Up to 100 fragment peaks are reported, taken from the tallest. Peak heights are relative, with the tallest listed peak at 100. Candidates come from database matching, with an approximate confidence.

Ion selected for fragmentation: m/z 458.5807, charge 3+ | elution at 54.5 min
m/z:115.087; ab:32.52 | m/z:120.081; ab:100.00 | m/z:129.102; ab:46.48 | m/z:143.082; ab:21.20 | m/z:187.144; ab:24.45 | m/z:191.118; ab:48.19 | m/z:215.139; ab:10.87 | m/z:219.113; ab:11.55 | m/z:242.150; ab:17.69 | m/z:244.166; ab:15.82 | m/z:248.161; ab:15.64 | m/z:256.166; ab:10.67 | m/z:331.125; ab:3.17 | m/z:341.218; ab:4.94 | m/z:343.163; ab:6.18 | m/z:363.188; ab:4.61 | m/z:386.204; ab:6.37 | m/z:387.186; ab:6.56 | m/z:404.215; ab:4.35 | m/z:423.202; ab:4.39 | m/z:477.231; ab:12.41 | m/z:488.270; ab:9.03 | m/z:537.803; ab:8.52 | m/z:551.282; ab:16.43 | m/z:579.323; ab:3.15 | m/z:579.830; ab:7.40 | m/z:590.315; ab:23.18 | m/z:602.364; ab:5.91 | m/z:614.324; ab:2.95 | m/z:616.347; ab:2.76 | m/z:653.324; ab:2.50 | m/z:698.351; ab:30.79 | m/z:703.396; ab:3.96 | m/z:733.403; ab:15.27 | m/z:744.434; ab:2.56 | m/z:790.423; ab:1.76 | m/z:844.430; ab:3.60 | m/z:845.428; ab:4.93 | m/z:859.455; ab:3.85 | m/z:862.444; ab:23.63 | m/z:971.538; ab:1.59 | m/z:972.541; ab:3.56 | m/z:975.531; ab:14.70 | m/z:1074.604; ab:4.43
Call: IQVDQSLLNDTK (high)
Modifications: none | Molecular formula: C58H100N16O22 | Error: +0.3 ppm | Share of listed intensity explained: 22% | Backbone bonds with an ion: 7 of 11 | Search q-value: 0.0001 | Protein: Lysine-specific demethylase 4C (Kdm4c, Q8VCD7) | Position in protein: 437-448 | Taxon: Mus musculus | Precursor neutral mass: 1372.720 Da | Stretches of unproven order: I1-Q2, D4-S6, T11-K12
Matched peaks: 129.102 [y1-H2O], 242.150 [b2], 248.161 [y2], 341.218 [b3], 363.188 [y3], 477.231 [y4], 590.315 [y5], 653.324 [b6-H2O], 703.396 [y6]

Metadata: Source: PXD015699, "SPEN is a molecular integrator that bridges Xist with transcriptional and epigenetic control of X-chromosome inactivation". The specimen is from Mus musculus. Conditions of this sample: material: nuclear extract; extract: GFP-trap immunoprecipitate. Digestion: trypsin. Precursors were fragmented using HCD; instrument: Q Exactive HF-X.